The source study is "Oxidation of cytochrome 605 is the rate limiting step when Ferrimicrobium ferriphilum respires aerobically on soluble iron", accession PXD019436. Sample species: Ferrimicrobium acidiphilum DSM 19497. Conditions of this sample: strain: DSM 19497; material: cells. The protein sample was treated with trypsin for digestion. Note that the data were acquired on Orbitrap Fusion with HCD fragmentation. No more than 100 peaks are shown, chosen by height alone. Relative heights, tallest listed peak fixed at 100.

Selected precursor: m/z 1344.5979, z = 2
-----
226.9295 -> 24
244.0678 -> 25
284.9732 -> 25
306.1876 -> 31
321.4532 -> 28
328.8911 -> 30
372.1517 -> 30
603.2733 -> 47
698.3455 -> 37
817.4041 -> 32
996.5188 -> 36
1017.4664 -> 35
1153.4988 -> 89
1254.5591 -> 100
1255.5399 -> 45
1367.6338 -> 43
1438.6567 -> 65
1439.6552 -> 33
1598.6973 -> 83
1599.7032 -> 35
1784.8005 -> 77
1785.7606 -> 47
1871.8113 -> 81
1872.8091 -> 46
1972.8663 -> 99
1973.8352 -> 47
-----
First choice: TITDGDITSWC[Carbamidomethyl]ALTGDWFYLHTD
Reliability: 90%
Chemical formula: C121H170N28O40S; Matched intensity: 71%; Backbone bonds with an ion: 10 of 22; Precursor neutral mass: 2687.181 Da; Specificity: one end was not made by the enzyme; Order taken from the database: T1-D6, G15-L20, H21-D23
Matched peaks: y3 372.15; b6 603.27; b7-H2O 698.35; b8 817.40; y9 1153.50; y10 1254.56; y11 1367.63; y12 1438.66; y12 iso1 1439.66; y13 1598.70; y13 iso1 1599.70; y14 1784.80; y15 1871.81; y15 iso1 1872.81; y16 1972.87